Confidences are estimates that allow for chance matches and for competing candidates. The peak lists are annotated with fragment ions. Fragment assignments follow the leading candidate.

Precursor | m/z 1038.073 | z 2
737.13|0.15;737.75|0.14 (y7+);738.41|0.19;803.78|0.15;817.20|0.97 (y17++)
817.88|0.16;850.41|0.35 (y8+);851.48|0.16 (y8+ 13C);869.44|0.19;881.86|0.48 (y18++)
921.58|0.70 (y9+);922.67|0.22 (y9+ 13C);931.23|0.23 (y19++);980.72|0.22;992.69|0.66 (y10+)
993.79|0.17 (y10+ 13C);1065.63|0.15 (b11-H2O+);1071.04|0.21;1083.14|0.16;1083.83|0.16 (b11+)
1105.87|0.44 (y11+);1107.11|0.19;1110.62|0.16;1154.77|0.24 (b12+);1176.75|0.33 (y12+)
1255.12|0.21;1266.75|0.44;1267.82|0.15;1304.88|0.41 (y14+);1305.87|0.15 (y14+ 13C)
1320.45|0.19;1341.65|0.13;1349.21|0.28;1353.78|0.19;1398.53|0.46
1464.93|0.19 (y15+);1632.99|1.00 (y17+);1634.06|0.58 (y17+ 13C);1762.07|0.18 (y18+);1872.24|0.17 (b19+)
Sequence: TLVEPAC[+57.0215]GAALAAIYSGLLGK (0.90)
Elemental formula: C93H155N23O28S | Monoisotopic mass: 2074.1133 Da | Explained intensity: 68% | Bond coverage: 12 of 20 | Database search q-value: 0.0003 | Neutral mass: 2074.131 Da

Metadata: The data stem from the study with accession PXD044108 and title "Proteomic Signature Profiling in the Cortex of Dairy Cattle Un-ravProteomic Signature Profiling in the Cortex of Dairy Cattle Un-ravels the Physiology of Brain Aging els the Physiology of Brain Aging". The sample material stems from Bos taurus. Sample details: material: brain cortex; health: healthy; treatment: adult (7-12 years). The protease here was trypsin. Peptides were fragmented with CID and the spectra were recorded on LTQ Orbitrap. The fragment scans are low resolution (about ±0.5 m/z).